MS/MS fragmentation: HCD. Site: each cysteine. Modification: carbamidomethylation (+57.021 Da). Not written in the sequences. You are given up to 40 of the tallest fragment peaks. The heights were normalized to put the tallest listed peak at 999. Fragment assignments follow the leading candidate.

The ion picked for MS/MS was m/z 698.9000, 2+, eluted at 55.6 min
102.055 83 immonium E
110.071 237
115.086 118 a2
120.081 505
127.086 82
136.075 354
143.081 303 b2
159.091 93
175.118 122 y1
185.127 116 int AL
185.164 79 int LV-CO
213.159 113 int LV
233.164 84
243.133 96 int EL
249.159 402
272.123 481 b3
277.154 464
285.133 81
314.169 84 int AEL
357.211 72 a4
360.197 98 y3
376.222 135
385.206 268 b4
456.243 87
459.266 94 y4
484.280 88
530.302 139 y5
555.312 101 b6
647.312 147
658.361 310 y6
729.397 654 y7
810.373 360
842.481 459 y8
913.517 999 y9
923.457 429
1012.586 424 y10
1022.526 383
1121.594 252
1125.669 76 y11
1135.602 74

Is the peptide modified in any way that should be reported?
No modification to report.

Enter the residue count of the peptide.
Number of residues: 14.

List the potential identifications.
AAELVALAQAVNAR - 0.90

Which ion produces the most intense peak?
The ion observed at m/z 913.517 is y9. It represents the last 9 residues (ALAQAVNAR), charge 1+.